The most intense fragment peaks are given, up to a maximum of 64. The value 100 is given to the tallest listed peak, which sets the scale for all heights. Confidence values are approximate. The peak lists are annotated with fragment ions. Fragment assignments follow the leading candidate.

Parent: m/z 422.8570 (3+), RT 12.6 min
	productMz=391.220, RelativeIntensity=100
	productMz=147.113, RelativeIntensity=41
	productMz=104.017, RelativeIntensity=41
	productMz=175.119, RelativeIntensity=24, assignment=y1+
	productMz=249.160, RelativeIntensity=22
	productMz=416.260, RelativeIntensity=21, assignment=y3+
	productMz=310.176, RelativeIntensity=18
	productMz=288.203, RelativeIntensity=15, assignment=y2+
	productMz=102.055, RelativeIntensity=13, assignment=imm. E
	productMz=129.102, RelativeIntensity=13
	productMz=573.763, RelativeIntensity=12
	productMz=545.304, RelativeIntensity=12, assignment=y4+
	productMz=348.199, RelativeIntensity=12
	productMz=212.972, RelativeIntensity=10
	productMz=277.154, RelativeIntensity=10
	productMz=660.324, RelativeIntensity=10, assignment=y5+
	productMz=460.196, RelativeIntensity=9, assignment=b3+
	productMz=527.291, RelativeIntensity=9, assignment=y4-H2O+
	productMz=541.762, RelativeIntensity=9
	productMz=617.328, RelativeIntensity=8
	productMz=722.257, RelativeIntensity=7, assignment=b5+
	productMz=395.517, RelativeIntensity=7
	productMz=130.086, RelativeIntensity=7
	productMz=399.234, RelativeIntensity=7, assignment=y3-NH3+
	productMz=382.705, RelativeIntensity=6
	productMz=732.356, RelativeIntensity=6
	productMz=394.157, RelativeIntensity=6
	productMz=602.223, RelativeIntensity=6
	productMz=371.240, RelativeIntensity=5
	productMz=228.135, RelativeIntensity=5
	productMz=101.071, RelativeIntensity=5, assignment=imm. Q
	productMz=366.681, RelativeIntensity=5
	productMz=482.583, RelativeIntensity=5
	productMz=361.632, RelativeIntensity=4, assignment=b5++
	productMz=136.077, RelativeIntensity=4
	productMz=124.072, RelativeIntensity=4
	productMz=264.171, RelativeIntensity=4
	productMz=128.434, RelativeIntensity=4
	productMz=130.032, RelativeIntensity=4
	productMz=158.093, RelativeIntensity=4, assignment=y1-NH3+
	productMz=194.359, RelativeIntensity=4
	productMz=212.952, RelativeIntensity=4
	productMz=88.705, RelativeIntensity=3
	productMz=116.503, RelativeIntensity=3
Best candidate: C(pam)REM(ox)DEQIR
Estimated confidence: 0.99
Next best: none close
PTMs: propionamide on C1 and oxidation on M4
Theoretical neutral mass: 1265.5493 Da
Intensity explained: 27%
Cleavages seen: 6 of 8
Stretches of unproven order: C1-E3

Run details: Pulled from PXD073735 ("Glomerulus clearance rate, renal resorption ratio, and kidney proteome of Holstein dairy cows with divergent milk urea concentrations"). Derived from Bos taurus. Digested with trypsin. MS instrument: Q Exactive HF.